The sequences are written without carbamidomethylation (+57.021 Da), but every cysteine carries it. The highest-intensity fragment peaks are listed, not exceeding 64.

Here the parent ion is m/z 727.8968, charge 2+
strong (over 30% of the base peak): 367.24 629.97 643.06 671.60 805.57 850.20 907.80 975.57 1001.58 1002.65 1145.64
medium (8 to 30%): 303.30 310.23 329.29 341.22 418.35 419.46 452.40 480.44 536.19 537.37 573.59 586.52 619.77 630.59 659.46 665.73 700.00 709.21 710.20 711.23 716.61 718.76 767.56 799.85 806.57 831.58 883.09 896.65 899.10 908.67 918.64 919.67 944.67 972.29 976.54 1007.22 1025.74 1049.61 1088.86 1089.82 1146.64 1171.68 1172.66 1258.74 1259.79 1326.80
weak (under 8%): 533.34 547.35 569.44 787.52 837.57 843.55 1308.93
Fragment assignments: 303.30 = y2 +RK | 418.35 = y3 +D | 547.35 = y4 +E | 805.57 = y6 +EE | 918.64 = y7 +I | 975.57 = y8 +G | 1145.64 = y10 +GI | 573.59 = y10(2+) | 1258.74 = y11 +I | 629.97 = y11(2+) | 310.23 = b3 +(+26)-AVI | 367.24 = b4 +G | 480.44 = b5 +I | 537.37 = b6 +G | 1308.93 = b12 | 787.52 = y6-H2O | 452.40 = a5 | 806.57 = y6 13C | 919.67 = y7 13C | 976.54 = y8 13C | 1146.64 = y10 13C | 1259.79 = y11 13C
Potential peptides:
#1 (+26)-AVIGIGIEEEDRK (prob. 90%)
Modified residues: an acetaldehyde adduct on the N-terminus
Calculated monoisotopic mass: 1453.7777 Da
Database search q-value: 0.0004
Protein: Pre-mRNA-processing factor 6 (PRPF6, O94906)
Protein positions: 528-540
Precursor neutral mass: 1453.779 Da
Stretches of unproven order: A1-V2

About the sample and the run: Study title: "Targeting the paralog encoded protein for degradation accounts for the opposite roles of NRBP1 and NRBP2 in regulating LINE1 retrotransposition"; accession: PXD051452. In terms of species, the sample is from Homo sapiens. Proteins were subjected to digestion with trypsin. Fragment masses are of low resolution, good to about 0.5 m/z.